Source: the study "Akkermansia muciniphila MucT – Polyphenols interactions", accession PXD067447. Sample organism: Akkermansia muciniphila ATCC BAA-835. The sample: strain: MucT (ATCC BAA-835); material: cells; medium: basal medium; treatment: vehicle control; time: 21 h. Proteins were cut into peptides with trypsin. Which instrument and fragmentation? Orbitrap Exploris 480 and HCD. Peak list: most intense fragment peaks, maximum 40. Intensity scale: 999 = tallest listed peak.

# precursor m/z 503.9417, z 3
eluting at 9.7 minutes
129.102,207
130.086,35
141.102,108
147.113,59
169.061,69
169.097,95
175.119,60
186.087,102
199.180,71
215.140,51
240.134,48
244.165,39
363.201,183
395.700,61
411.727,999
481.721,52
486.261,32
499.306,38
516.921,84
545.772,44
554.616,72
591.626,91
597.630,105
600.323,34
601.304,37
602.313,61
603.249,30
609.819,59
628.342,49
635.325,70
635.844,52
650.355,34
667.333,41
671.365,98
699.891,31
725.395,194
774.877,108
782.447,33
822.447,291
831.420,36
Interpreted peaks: 129.102 (y1-H2O), 130.086 (y1-NH3), 141.102 (a2), 147.113 (y1), 169.097 (b2), 240.134 (b3), 244.165 (y2), 600.323 (y11^2), 635.844 (y12^2), 671.365 (y13^2)
Assignment: [+26.0157]-AAAAAAEMEKKPAPK - 35%
Measured neutral mass: 1508.803 Da